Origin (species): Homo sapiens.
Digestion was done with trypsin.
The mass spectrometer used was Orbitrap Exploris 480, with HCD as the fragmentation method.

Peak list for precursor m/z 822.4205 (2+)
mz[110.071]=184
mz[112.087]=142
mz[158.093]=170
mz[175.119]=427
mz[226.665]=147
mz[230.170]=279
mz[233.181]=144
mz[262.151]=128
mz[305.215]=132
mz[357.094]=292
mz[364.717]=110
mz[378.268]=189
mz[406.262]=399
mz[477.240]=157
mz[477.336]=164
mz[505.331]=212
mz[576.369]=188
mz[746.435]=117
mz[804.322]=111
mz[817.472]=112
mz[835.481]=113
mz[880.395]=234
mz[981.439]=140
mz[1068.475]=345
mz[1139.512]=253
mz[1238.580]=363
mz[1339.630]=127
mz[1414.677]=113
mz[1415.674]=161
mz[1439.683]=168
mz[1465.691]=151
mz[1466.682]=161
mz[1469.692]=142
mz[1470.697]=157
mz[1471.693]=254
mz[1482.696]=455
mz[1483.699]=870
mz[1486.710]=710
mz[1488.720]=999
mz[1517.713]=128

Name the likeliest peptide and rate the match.
(+304.21)-TVASTAMNSQSSR
Assignment confidence: high
Also possible: none in contention

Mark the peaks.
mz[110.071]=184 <unassigned>
mz[112.087]=142 <imm. R-NH3>
mz[158.093]=170 <y(1)-NH3>
mz[175.119]=427 <y(1)>
mz[226.665]=147 <unassigned>
mz[230.170]=279 <unassigned>
mz[233.181]=144 <unassigned>
mz[262.151]=128 <y(2)>
mz[305.215]=132 <intact tag>
mz[357.094]=292 <unassigned>
mz[364.717]=110 <unassigned>
mz[378.268]=189 <a(1)>
mz[406.262]=399 <b(1)>
mz[477.240]=157 <y(4)>
mz[477.336]=164 <a(2)>
mz[505.331]=212 <b(2)>
mz[576.369]=188 <b(3)>
mz[746.435]=117 <b(5)-H2O>
mz[804.322]=111 <unassigned>
mz[817.472]=112 <b(6)-H2O>
mz[835.481]=113 <b(6)>
mz[880.395]=234 <y(8)>
mz[981.439]=140 <y(9)>
mz[1068.475]=345 <y(10)>
mz[1139.512]=253 <y(11)>
mz[1238.580]=363 <y(12)>
mz[1339.630]=127 <unassigned>
mz[1414.677]=113 <unassigned>
mz[1415.674]=161 <unassigned>
mz[1439.683]=168 <unassigned>
mz[1465.691]=151 <unassigned>
mz[1466.682]=161 <unassigned>
mz[1469.692]=142 <unassigned>
mz[1470.697]=157 <unassigned>
mz[1471.693]=254 <unassigned>
mz[1482.696]=455 <unassigned>
mz[1483.699]=870 <unassigned>
mz[1486.710]=710 <unassigned>
mz[1488.720]=999 <unassigned>
mz[1517.713]=128 <unassigned>

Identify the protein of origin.
Chromosome-associated kinesin KIF4A (KIF4A, O95239), residues 199 to 211 (not unique: other genes encoding it, 1).

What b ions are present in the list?
b1, b2, b3 and b6.